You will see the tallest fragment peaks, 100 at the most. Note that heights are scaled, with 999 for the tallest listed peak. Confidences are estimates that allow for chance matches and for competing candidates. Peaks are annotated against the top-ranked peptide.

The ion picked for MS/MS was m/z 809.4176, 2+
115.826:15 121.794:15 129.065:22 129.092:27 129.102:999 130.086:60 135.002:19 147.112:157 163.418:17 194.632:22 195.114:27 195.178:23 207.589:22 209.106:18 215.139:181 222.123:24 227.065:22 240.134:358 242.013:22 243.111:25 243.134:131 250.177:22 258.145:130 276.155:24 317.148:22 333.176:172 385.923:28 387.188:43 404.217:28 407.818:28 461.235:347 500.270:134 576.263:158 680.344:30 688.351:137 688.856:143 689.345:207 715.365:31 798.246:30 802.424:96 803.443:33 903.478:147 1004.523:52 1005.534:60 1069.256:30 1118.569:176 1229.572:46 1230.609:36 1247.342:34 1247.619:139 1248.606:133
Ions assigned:
147.112,y1 +K
276.155,y2 +E
333.176,y3 +G
404.217,y4 +A
461.235,y5 +G
576.263,y6 +D
689.345,y7 +I
802.424,y8 +I
903.478,y9 +T
1004.523,y10 +T
1118.569,y11 +N
1247.619,y12 +E
688.351,y13(2+) +K
243.134,b2 +IE
500.270,b4 +KE
715.365,b6 +NT
129.102,y1-18
130.086,y1-17
258.145,y2-18
387.188,y4-17
215.139,a2
129.065,internal GA
317.148,internal NTT
688.856,y13(2+) M+1
1005.534,y10 M+1
Interpretation: IEKENTTIIDGAGEK (confidence 99%)
PTMs: none
Precursor mass error: -3.1 ppm
Bond coverage: 13 of 14
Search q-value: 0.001
Protein: Chaperonin GroEL (groL, A0ABX6EJM1)
Position in protein: 325-339
Neutral mass: 1616.821 Da
Order taken from the database: I1-E2

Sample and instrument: Conditions of this sample: organism: bioreactor microbial community (Methylocystis, Pseudoxanthomonas, Meiothermus); treatment: methane with selenate as electron acceptor. The protein sample was treated with trypsin for digestion. Precursors were fragmented using HCD; instrument: Q Exactive Plus.